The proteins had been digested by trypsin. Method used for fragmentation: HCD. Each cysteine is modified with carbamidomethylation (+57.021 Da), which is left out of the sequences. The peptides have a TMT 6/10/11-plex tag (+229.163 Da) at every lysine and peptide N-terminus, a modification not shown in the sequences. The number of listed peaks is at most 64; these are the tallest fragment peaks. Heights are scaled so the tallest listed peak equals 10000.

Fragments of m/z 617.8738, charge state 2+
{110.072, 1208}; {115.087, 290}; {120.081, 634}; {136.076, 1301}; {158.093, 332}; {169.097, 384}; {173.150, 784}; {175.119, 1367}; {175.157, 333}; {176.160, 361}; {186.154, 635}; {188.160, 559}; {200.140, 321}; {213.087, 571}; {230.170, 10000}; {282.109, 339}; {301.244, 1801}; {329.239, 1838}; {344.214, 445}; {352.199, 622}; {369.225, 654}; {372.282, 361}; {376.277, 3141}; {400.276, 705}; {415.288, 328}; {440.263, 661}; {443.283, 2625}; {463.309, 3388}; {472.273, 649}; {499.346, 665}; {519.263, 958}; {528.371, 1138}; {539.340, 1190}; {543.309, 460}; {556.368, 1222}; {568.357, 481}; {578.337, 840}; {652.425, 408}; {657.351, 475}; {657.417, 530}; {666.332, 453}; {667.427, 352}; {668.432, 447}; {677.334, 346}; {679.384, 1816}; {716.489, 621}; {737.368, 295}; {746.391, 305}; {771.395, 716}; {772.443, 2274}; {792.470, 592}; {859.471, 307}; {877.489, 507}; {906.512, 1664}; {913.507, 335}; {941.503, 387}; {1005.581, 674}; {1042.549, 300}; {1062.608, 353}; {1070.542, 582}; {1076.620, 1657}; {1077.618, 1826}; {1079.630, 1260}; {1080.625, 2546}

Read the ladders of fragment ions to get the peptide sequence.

Since the precursor at m/z 617.8738 has charge 2+, its neutral mass is 1233.733 Da.

y ladder, starting at 19.018 for water plus a proton, read from the C-terminus:
y1 376.277: +357.259 = K(+229.16)
y2 463.309: +87.032 = S
y3 578.337: +115.028 = D
y4 679.384: +101.047 = T
y5 792.470: +113.086 = L/I
y6 906.512: +114.042 = N
Delta mass, final y ion to intact peptide (MH+): 328.23 = V with the terminal +229.16

b ions in order from the N-terminus, measured from a proton (1.007):
b1 329.239: +328.232 = V with the terminal +229.16
b2 443.283: +114.044 = N
b3 556.368: +113.085 = L/I
b4 657.417: +101.049 = T
b5 772.443: +115.026 = D
b6 859.471: +87.028 = S
From the end of the b ladder to the whole peptide (MH+, less water): 357.26 = K(+229.16)

VNITDSK, calculated mass 1233.733 Da, is the peptide that was matched. The mass differences alone cannot distinguish L from I.

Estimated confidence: firm
Annotated peaks: [(230.17, "cleaved tag"), (301.24, "a1"), (329.24, "b1"), (376.28, "y1"), (415.29, "a2"), (443.28, "b2"), (463.31, "y2"), (528.37, "a3"), (539.34, "b3-NH3"), (556.37, "b3"), (578.34, "y3"), (657.42, "b4"), (679.38, "y4"), (772.44, "b5"), (792.47, "y5"), (859.47, "b6"), (906.51, "y6")]